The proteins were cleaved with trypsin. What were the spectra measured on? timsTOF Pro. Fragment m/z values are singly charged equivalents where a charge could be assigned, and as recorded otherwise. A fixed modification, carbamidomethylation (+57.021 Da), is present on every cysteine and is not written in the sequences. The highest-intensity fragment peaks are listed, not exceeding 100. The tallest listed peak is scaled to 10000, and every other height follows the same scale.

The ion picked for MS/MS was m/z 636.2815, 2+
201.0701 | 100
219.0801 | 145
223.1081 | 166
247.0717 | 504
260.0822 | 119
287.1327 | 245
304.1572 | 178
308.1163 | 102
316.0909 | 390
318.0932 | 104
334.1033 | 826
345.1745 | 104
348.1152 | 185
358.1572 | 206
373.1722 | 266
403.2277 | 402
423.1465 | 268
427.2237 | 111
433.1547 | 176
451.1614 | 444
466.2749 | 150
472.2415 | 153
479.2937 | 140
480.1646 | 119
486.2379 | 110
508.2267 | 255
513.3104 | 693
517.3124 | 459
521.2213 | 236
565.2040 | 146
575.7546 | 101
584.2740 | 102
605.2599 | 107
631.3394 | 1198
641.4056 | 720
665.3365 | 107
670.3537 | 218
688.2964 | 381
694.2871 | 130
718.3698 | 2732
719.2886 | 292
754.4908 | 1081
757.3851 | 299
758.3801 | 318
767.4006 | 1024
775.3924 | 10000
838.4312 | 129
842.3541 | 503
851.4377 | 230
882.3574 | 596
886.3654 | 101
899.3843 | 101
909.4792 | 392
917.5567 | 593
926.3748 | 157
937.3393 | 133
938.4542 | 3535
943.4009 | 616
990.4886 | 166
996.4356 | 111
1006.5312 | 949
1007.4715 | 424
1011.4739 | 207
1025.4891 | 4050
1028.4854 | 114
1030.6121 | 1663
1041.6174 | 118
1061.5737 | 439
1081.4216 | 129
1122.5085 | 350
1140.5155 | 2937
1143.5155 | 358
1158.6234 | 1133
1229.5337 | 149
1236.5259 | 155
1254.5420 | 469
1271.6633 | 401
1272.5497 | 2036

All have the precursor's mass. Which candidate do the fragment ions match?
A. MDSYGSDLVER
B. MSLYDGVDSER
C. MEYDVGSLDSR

Result: A, MDSYGSDLVER. b and y ions matched to peaks: 10 for A, 3 for B and 2 for C.

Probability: 99%
Matched peaks: 775.3924: y7, 1025.4891: y9, 938.4542: y8, 1140.5155: y10, 718.3698: y6, 631.3394: y5, 334.1033: b3, 247.0717: b2, 1007.4715: y9-H2O, 403.2277: y3, 316.0909: b3-H2O, 1122.5085: y10-H2O, 757.3851: y7-H2O, 423.1465: int DSYG, 373.1722: int GSDL, 287.1327: y2-NH3, 304.1572: y2, 219.0801: a2